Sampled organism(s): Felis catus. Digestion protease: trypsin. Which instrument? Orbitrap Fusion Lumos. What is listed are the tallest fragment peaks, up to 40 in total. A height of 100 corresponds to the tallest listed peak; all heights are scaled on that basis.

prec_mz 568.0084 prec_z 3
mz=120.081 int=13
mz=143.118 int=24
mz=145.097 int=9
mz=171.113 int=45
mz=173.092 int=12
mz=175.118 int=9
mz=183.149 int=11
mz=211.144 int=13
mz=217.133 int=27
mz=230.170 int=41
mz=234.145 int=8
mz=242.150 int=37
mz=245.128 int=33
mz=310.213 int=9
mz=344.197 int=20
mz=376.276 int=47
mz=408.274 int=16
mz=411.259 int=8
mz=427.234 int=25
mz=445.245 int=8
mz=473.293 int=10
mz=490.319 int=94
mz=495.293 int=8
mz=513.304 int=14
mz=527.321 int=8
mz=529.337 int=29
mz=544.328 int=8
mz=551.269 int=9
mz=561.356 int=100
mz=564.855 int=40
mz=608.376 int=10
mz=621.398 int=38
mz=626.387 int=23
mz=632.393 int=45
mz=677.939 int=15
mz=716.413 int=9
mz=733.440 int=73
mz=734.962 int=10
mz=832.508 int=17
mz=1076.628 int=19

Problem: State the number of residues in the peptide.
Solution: Residue count: 15.

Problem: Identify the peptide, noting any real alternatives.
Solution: {"VAALTGLPFVTAANK[TMT6plex]": "99%"}

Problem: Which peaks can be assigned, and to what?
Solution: 120.08 imm. F, 143.12 a2, 145.10 int TA-CO, 171.11 b2, 173.09 int TA, 183.15 int LP-CO, 211.14 int LP, 217.13 int PF-CO, 230.17 whole tag, 242.15 b3, 245.13 int PF, 344.20 int PFV, 376.28 y1, 445.25 int PFVT, 473.29 y2-NH3, 490.32 y2, 495.29 b6-H2O, 513.30 b6, 544.33 y3-NH3, 561.36 y3, 608.38 b7-H2O, 626.39 b7, 632.39 y4, 716.41 y5-NH3, 733.44 y5, 832.51 y6, 1076.63 y8

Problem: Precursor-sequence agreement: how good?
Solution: The m/z should be 568.0082 in theory, so the error is +0.3 ppm.

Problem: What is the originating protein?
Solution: Fumarate hydratase, mitochondrial (FH, A0ABI7WHS5), residues 319 to 333.